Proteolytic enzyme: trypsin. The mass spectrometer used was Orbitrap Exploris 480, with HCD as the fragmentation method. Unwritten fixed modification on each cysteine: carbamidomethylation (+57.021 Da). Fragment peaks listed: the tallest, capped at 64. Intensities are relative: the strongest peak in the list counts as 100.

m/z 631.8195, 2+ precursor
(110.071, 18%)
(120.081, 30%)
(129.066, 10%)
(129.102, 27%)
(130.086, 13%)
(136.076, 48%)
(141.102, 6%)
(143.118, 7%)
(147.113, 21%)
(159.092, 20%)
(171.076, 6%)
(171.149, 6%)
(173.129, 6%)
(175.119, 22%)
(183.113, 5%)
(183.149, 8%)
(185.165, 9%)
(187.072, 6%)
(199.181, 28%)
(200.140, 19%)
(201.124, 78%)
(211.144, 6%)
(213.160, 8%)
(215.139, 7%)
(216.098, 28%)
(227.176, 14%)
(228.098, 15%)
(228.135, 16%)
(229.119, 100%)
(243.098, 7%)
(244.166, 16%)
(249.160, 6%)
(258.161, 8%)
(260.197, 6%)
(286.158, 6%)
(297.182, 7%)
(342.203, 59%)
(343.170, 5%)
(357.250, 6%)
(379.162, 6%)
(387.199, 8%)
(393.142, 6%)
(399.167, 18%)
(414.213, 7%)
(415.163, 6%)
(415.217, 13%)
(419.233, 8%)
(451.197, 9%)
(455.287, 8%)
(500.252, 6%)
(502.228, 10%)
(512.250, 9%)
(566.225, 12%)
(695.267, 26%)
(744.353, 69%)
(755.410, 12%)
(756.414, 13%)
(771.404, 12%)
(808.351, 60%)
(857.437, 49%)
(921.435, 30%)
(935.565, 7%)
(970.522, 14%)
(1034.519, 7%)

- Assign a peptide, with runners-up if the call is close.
  1) DLLILEDEM(ox)R: 99%

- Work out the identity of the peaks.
  175.119	y(1)+
201.124	a(2)+
229.119	b(2)+
342.203	b(3)+
387.199	y(3)-CH4SO+
451.197	y(3)+
455.287	b(4)+
502.228	y(4)-CH4SO+
566.225	y(4)+
695.267	y(5)+
744.353	y(6)-CH4SO+
808.351	y(6)+
857.437	y(7)-CH4SO+
921.435	y(7)+
970.522	y(8)-CH4SO+
1034.519	y(8)+

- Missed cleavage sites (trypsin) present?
  No missed cleavages.

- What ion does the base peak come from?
  The ion at m/z 229.119 is b(2)+, corresponding to the first 2 residues (DL), charge 1+.

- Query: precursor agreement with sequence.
  m/z (calc) = 631.8185; error = +1.6 ppm.